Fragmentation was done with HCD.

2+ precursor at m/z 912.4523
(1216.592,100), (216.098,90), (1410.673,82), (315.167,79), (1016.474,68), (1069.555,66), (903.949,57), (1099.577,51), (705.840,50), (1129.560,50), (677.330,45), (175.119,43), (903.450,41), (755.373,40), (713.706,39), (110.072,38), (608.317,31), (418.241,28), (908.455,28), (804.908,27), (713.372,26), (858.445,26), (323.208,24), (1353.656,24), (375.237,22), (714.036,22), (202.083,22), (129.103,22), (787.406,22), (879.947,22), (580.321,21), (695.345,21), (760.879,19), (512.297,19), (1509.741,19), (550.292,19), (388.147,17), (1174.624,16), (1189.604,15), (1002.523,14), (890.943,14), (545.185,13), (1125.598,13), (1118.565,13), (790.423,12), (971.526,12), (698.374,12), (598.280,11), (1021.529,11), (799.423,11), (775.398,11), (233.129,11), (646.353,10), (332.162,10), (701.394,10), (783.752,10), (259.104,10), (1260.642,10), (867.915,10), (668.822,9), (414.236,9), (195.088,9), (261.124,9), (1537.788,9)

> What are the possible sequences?
#1 TNVVGHSLGC(+57.02)TWHSLR (secure, 99%)

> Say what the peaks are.
1216.592 -> y10, 216.098 -> b2, 1410.673 -> y12, 315.167 -> b3, 1016.474 -> y8, 903.949 -> p-NH3²⁺, 705.840 -> y12²⁺, 1129.560 -> y9, 677.330 -> y11²⁺, 175.119 -> y1, 903.450 -> p-H2O²⁺, 755.373 -> y13²⁺, 110.072 -> imm H, 608.317 -> b6, 804.908 -> y14²⁺, 1353.656 -> y11, 375.237 -> y3, 580.321 -> a6, 695.345 -> b7, 512.297 -> y4, 1509.741 -> y13, 790.423 -> b8-H2O, 698.374 -> y5, 799.423 -> y6, 668.822 -> y11-NH3²⁺, 414.236 -> b4, 195.088 -> internal GH